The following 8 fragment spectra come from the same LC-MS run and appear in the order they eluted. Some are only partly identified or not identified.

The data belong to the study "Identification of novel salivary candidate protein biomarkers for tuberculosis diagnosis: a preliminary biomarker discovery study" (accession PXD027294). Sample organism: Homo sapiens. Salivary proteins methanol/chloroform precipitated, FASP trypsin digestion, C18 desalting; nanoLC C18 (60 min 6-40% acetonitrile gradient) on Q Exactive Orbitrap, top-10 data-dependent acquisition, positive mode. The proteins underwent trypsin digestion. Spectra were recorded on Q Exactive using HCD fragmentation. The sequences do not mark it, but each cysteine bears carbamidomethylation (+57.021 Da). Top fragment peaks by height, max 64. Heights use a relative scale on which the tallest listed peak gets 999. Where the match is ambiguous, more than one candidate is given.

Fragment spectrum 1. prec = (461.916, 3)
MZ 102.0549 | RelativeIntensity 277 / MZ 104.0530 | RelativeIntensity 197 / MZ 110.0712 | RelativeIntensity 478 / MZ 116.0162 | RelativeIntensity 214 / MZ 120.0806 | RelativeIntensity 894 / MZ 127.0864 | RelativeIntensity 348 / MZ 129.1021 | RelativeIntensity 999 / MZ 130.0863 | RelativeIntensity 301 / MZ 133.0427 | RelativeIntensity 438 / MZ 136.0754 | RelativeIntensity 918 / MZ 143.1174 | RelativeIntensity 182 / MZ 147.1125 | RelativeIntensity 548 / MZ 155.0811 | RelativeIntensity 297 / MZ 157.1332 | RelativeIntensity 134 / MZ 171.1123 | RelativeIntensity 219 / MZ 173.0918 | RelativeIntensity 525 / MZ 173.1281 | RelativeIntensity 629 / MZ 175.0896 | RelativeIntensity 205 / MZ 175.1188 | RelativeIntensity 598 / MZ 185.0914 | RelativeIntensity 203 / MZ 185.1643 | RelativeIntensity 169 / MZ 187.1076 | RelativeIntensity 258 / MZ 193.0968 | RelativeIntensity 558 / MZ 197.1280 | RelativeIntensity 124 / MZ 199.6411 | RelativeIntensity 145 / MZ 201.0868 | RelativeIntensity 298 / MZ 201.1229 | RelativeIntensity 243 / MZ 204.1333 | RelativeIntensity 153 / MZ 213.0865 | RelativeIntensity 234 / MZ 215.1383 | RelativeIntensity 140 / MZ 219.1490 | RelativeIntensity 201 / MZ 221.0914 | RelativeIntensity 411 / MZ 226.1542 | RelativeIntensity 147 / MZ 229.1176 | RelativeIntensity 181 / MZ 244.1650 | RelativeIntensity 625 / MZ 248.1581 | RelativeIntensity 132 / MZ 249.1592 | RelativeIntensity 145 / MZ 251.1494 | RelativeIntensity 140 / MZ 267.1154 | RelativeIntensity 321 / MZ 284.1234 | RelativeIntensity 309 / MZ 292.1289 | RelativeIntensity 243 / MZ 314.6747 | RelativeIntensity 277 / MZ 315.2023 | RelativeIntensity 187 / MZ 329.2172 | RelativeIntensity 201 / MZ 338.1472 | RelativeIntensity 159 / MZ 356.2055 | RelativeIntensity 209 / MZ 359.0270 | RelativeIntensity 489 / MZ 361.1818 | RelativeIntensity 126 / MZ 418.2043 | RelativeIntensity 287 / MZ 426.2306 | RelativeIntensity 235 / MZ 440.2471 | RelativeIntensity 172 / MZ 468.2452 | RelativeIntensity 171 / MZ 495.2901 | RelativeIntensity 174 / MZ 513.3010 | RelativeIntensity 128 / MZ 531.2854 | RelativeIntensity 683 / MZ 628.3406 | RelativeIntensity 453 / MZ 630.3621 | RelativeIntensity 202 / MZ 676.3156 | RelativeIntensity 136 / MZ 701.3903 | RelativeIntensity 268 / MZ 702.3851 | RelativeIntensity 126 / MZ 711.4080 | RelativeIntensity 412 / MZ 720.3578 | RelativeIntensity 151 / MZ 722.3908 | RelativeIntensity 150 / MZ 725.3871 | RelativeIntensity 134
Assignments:
ion	m/z
y1	147.1125
y2	244.1650
y3	315.2023
y7	711.4080
y7 2+	356.2055
b3	329.2172
b5	513.3010
y1-H2O	129.1021
y1-NH3	130.0863
y2-H2O	226.1542
b5-H2O	495.2901
immonium C(cam)	133.0427
What it could be:
1. KLSPSCPDALAPK, 90%
Molecular formula: C60H102N16O19S
Precursor neutral mass: 1382.726 Da

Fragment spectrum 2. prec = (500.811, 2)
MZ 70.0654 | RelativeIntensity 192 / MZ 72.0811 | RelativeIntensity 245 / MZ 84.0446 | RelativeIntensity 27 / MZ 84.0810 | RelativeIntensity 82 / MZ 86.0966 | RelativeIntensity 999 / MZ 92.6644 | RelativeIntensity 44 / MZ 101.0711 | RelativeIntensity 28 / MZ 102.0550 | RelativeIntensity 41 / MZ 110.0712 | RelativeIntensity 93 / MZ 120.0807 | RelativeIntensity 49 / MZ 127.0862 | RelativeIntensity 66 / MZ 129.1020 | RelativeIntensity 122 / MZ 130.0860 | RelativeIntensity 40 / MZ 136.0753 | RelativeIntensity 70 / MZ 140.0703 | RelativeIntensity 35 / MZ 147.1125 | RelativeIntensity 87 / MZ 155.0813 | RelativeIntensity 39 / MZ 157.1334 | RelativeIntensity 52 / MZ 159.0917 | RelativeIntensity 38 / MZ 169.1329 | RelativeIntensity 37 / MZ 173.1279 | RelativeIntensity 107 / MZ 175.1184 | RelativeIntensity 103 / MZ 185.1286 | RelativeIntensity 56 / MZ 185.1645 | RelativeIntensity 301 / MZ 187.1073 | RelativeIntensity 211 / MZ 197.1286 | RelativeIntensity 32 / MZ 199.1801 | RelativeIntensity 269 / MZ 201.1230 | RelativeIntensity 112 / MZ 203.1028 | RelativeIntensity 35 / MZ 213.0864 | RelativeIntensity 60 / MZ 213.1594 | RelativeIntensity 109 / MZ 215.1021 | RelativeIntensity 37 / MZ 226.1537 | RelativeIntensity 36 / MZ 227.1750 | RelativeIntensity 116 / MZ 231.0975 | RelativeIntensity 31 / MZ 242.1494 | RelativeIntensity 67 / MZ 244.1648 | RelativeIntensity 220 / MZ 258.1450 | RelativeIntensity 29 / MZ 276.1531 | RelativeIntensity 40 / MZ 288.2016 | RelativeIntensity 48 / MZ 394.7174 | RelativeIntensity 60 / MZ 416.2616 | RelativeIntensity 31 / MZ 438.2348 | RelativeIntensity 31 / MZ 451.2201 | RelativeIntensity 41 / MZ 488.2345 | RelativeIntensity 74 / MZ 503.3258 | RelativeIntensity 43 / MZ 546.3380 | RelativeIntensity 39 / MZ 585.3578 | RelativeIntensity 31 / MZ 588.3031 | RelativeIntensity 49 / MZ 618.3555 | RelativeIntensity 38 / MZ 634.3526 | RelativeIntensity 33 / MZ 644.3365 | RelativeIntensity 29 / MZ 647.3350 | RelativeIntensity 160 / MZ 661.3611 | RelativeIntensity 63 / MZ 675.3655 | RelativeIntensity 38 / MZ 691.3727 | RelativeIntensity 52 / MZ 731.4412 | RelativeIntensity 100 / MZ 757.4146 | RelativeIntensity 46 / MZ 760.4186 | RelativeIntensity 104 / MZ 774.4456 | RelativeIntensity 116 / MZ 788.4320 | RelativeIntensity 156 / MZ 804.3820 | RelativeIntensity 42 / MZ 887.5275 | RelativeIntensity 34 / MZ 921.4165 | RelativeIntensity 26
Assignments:
ion	m/z
y1	175.1184
y4	546.3380
y5	661.3611
y6	774.4456
y7	887.5275
b2	227.1750
y5-NH3	644.3365
y6-NH3	757.4146
a2	199.1801
immonium V	72.0811
immonium L/I	86.0966
What it could be:
1. ILLDVK[Carbamyl]TR, 70%
Precursor neutral mass: 999.607 Da

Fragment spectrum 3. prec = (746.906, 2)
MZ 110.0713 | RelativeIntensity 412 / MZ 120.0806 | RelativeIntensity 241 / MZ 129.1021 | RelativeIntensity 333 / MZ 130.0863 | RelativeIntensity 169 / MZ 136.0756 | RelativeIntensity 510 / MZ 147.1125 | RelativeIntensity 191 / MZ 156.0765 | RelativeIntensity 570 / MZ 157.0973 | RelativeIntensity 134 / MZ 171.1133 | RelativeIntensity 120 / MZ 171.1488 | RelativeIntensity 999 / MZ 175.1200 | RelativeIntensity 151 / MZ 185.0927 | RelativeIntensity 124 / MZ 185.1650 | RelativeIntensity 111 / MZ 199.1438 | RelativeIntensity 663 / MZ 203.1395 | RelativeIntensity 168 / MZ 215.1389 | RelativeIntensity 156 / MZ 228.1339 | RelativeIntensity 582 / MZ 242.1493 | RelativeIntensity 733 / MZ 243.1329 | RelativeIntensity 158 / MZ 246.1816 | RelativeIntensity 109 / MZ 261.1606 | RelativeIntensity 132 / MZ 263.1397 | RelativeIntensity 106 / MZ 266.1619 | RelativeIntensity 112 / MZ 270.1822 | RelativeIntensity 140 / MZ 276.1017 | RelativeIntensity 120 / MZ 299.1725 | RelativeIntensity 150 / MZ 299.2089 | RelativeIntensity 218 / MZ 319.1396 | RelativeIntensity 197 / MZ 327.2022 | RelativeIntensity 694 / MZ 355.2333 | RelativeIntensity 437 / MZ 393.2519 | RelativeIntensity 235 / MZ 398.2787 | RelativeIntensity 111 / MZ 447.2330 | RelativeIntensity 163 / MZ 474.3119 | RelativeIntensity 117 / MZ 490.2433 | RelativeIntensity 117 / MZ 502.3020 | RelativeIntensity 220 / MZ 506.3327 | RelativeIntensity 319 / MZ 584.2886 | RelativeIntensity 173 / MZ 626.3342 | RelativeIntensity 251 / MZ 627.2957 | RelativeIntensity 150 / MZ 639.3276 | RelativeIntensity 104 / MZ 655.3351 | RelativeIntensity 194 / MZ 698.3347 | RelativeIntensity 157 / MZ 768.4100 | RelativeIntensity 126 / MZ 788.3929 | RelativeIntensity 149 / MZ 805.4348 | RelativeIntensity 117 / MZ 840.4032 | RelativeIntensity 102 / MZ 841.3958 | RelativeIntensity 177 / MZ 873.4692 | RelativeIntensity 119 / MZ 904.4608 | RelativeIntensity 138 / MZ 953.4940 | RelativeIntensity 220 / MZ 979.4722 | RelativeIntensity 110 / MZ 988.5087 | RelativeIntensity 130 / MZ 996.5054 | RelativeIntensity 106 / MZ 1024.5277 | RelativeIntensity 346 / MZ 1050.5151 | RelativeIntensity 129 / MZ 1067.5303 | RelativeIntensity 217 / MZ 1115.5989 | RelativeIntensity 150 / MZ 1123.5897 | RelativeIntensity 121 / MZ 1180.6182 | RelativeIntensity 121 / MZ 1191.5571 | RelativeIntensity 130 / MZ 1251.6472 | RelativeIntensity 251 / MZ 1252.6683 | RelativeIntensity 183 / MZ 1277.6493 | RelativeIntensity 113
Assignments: none made
What it could be: unidentified
Precursor neutral mass: 1491.797 Da

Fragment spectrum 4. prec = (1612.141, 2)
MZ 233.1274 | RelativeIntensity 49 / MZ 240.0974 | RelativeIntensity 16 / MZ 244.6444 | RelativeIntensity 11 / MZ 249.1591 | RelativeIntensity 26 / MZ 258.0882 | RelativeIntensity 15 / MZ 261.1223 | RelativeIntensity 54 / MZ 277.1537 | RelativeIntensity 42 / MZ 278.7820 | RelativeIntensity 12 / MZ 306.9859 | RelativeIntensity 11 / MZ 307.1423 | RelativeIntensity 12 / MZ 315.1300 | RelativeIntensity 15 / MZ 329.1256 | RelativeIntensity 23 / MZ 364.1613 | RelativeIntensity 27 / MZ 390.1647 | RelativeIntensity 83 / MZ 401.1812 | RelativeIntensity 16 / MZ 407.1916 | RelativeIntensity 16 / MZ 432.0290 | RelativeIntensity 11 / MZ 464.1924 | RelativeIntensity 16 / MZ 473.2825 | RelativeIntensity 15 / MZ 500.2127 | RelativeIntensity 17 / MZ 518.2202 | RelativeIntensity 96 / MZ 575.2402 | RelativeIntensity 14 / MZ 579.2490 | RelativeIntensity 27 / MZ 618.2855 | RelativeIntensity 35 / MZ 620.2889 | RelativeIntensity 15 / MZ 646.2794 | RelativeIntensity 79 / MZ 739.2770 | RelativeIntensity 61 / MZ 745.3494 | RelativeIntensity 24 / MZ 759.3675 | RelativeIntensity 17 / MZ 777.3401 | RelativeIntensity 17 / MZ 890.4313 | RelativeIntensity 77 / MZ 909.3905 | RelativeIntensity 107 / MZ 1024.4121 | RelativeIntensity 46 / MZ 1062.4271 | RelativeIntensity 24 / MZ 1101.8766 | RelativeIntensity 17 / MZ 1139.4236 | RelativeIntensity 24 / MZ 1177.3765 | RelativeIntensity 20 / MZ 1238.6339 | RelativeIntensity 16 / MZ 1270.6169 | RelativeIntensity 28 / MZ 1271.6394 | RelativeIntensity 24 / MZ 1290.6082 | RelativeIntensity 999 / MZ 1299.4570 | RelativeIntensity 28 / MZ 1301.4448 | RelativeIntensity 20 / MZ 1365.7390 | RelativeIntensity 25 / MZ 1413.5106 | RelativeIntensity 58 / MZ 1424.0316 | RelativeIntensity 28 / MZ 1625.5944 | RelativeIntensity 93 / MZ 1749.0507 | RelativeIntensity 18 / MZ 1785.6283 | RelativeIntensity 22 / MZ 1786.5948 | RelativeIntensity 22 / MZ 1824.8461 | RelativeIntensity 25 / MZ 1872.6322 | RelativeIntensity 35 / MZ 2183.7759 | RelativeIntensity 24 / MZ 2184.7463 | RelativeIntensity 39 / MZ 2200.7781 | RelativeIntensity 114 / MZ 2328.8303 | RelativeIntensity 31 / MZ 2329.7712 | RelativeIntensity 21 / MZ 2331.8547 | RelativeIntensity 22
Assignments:
ion	m/z
y2	307.1423
y3	364.1613
y5	579.2490
y6	739.2770
y8	909.3905
y9	1024.4121
y10	1139.4236
y11	1299.4570
y12	1413.5106
y14	1625.5944
y15	1785.6283
y16	1872.6322
y19	2200.7781
y21	2328.8303
b2	277.1537
b4	473.2825
y19-NH3	2183.7759
a2	249.1591
int EQG	315.1300
int APC	329.1256
int PYE	390.1647
int PYEQ	518.2202
int PYEQG	575.2402
int PYEQGA	646.2794
What it could be:
1. LYVPYEQGAPCASCPDNCDDGLCTNGCK via the M+2 peak, 85%
2. LYVPYEQ[Deamidated]GAPCASCPDNCDDGLCTNGCK via the M+1 peak, 15%
Molecular formula: C130H197N37O49S5
Precursor neutral mass: 3222.267 Da (M+2 peak)

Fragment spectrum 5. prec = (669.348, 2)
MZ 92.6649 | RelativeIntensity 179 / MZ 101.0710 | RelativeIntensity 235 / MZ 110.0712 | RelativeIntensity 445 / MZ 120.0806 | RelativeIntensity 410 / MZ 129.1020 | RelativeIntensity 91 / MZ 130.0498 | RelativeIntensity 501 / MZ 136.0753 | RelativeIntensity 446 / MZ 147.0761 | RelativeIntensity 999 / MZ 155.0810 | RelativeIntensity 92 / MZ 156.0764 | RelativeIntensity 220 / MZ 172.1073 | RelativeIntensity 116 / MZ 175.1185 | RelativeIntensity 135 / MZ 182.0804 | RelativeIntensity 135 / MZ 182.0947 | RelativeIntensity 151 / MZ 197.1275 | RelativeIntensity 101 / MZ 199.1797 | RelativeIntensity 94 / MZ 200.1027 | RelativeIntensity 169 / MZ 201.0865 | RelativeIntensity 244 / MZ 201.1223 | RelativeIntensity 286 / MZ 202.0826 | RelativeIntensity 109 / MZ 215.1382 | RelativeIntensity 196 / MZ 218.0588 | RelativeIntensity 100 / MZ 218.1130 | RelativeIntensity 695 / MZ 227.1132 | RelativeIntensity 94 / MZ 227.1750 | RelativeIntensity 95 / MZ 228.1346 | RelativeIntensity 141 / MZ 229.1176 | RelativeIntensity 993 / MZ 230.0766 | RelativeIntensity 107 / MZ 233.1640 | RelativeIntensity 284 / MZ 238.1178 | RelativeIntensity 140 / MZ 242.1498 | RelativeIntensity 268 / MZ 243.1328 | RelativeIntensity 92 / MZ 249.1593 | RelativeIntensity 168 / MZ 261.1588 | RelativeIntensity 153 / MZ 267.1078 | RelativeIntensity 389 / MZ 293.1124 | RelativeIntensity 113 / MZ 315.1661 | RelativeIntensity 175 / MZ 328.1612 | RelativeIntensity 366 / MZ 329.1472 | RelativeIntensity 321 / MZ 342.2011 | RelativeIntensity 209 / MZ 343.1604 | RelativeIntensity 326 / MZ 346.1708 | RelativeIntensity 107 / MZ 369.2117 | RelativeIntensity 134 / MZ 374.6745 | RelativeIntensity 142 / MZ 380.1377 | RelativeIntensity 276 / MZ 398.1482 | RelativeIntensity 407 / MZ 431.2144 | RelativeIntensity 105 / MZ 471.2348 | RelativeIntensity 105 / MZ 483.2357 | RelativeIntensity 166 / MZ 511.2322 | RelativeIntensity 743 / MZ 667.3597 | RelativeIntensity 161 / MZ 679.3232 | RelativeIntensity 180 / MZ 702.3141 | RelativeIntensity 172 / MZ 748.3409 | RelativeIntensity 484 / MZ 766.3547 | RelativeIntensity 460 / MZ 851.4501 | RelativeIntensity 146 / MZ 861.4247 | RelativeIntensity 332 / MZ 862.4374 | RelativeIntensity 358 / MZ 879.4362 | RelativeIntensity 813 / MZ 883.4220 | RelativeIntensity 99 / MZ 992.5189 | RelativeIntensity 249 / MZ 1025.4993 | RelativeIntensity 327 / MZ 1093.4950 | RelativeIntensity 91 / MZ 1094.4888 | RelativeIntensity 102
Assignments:
ion	m/z
y1	147.0761
y2	218.1130
y3	346.1708
b2	267.1078
b3	398.1482
b4	511.2322
b6	679.3232
b7	766.3547
b8	879.4362
b9	992.5189
y1-NH3	130.0498
y2-H2O	200.1027
y2-NH3	201.0865
y3-H2O	328.1612
y3-NH3	329.1472
b3-H2O	380.1377
b7-H2O	748.3409
b7-H2O 2+	374.6745
b8-H2O	861.4247
b8-H2O 2+	431.2144
a4	483.2357
int LI-CO	199.1797
int SL	201.1223
int LI	227.1750
int IQ	242.1498
int LPAS	369.2117
immonium Q	101.0710
immonium H	110.0712
What it could be:
1. HEMLPASLIQAQ, 99%
Molecular formula: C58H96N16O18S
Precursor neutral mass: 1336.681 Da

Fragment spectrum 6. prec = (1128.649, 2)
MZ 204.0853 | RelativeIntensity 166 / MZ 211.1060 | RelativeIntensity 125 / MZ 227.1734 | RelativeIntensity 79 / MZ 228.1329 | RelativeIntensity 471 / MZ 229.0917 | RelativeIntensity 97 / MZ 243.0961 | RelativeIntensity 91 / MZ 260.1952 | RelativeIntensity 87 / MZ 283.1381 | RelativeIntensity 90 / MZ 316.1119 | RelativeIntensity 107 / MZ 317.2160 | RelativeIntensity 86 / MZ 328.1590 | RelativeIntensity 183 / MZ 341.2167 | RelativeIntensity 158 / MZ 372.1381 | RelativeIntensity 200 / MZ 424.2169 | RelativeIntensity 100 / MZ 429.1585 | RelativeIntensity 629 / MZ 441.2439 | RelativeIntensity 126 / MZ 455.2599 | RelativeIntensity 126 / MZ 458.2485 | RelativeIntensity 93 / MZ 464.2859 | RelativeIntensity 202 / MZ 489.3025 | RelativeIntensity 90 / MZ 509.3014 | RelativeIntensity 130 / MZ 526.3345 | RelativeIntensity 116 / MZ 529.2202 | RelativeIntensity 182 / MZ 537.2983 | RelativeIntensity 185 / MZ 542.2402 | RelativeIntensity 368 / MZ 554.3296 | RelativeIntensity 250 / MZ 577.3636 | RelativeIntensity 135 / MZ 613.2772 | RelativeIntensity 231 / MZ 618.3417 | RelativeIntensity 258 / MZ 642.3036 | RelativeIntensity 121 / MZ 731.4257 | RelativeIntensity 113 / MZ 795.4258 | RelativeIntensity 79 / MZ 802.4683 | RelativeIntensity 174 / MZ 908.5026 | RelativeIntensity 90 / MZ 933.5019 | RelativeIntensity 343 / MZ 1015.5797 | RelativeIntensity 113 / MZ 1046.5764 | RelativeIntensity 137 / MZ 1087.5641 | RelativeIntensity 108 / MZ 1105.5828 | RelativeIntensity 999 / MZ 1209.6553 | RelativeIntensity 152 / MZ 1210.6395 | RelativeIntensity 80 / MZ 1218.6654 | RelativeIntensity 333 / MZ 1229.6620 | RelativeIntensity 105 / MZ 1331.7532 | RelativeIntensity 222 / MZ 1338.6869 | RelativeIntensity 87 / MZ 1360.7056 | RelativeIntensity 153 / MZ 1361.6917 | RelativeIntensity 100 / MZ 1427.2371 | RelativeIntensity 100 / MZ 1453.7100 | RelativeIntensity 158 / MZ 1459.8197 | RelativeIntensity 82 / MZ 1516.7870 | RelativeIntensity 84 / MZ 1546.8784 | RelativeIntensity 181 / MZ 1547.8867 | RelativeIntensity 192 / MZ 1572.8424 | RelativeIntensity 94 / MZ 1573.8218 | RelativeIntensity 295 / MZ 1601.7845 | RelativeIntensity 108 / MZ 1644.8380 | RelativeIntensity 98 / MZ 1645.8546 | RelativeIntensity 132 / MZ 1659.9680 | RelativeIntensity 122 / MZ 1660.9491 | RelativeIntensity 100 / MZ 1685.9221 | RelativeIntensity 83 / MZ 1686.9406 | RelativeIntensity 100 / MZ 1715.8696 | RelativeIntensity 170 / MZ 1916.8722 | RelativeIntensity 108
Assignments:
ion	m/z
y2	260.1952
y3	317.2160
y4	464.2859
y5	577.3636
y10	1105.5828
y11	1218.6654
y12	1331.7532
b2	227.1734
b3	341.2167
b4	455.2599
b5	554.3296
y10-H2O	1087.5641
y14-NH3	1572.8424
y15-NH3	1685.9221
b5-NH3	537.2983
b8-NH3	908.5026
b14-H2O	1546.8784
b14-NH3	1547.8867
b19-H2O 2+	1046.5764
a5	526.3345
int NNV	328.1590
int LNNV	441.2439
int PTNTD	529.2202
int PTNTDI	642.3036
What it could be:
1. LLNNVISK[Carbamyl]LLPTNTDIFGLK, 90%
Molecular formula: C103H174N26O30
Precursor neutral mass: 2255.283 Da

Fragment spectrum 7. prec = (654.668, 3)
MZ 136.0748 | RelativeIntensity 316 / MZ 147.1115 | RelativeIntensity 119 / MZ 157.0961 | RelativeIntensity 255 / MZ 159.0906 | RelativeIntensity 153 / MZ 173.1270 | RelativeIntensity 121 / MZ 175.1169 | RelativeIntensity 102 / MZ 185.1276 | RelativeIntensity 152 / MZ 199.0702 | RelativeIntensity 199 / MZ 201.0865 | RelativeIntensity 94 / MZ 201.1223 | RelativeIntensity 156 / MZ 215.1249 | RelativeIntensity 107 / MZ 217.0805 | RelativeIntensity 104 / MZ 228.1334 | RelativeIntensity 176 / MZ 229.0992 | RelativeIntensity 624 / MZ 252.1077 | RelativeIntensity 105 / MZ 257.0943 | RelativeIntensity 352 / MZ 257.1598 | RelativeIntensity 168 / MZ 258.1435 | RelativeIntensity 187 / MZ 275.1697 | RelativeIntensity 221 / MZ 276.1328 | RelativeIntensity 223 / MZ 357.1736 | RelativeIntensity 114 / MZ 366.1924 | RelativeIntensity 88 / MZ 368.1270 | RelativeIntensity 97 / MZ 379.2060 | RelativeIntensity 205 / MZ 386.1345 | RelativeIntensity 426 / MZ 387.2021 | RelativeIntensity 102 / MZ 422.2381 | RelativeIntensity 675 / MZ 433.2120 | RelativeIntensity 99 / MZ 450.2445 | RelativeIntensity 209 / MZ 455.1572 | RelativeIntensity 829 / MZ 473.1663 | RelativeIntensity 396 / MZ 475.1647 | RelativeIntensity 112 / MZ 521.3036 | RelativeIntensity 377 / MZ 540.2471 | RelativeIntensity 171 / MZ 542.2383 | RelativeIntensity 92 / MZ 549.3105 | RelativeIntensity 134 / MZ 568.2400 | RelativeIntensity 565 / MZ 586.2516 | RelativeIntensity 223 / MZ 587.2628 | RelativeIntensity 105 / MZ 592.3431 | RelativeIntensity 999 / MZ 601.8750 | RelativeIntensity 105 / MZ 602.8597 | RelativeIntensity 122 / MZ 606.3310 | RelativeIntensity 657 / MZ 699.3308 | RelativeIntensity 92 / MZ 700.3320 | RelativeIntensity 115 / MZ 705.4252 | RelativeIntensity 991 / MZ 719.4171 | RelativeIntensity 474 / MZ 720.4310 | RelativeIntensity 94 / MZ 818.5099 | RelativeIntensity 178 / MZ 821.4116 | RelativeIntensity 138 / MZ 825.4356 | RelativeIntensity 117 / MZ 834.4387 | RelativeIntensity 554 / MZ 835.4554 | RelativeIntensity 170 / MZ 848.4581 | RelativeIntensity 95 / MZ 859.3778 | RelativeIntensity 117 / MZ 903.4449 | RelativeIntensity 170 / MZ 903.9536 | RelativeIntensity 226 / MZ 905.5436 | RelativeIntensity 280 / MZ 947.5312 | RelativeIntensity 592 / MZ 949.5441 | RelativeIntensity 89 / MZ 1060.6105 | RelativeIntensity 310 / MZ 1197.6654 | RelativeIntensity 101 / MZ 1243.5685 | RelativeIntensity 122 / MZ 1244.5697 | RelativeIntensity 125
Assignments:
ion	m/z
y1	175.1169
y3	379.2060
y4	450.2445
y5	549.3105
y6	606.3310
y7	719.4171
y8	834.4387
y9	947.5312
y10	1060.6105
y11	1197.6654
y16 2+	903.4449
b1	157.0961
b2	228.1334
b3	357.1736
b10	1243.5685
y4-NH3	433.2120
int AGF	276.1328
immonium Y	136.0748
y16 2+ isotope	903.9536
b10 isotope	1244.5697
What it could be:
1. [Carbamyl]-IAEYMNHLIDIGVAGFR, 85%
Molecular formula: C88H136N24O25S
Precursor neutral mass: 1960.982 Da

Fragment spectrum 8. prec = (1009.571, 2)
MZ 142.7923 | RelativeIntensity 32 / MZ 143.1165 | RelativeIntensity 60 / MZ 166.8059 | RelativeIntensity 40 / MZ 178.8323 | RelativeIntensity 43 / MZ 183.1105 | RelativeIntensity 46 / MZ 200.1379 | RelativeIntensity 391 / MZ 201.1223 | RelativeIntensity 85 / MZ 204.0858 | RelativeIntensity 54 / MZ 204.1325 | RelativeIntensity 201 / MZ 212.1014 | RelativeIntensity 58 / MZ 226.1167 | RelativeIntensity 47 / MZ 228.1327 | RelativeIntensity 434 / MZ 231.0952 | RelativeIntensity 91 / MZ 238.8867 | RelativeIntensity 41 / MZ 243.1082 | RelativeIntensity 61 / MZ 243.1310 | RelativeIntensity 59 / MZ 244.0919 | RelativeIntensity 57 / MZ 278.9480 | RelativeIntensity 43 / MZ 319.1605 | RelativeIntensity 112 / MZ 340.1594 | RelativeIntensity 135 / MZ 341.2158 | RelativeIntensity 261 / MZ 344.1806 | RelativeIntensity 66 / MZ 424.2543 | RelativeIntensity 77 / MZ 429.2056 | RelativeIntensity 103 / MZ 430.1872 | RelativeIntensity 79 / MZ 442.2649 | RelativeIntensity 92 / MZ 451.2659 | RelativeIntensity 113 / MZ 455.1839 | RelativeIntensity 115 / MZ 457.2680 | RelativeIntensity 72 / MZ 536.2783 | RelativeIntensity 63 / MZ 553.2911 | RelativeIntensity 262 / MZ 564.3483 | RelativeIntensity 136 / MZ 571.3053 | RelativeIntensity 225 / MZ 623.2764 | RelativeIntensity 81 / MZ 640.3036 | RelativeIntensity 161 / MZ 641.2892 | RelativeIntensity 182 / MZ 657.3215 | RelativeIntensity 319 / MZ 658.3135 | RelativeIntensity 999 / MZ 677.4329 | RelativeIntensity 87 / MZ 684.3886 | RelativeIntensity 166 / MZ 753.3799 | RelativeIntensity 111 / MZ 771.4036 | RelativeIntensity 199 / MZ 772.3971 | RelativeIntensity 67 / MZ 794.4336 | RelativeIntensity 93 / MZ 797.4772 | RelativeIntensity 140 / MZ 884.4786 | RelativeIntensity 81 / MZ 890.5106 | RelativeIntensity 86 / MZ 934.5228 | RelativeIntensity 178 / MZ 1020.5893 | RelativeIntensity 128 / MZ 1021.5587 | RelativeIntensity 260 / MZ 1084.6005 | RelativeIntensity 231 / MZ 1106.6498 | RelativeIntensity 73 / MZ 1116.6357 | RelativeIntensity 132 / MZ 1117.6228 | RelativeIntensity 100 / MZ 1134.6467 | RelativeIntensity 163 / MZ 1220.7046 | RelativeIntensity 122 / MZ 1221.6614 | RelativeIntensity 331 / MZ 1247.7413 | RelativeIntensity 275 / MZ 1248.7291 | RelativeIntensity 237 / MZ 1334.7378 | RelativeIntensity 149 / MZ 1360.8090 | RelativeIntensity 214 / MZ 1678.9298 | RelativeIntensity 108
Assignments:
ion	m/z
y2	204.1325
y3	319.1605
y6	658.3135
y7	771.4036
y8	884.4786
y10	1084.6005
y11	1221.6614
y12	1334.7378
b2	228.1327
b3	341.2158
b4	442.2649
b5	571.3053
b6	684.3886
b7	797.4772
b8	934.5228
b9	1021.5587
b10	1134.6467
b11	1247.7413
b12	1360.8090
y4-H2O	429.2056
y4-NH3	430.1872
y6-NH3	641.2892
b4-H2O	424.2543
b5-H2O	553.2911
b10-H2O	1116.6357
b10-NH3	1117.6228
a2	200.1379
a10	1106.6498
int SI-H2O	183.1105
int SI	201.1223
int PN	212.1014
int TE	231.0952
int NQ	243.1082
int EI	243.1310
int QN[Deamidated]	244.0919
int PNQ	340.1594
int ITE	344.1806
int IIHS	451.2659
int PNQN[Deamidated]	455.1839
What it could be:
1. NIITEIIHSILLPNQN[Deamidated]GK, 98%
Molecular formula: C90H152N24O28
Precursor neutral mass: 2017.127 Da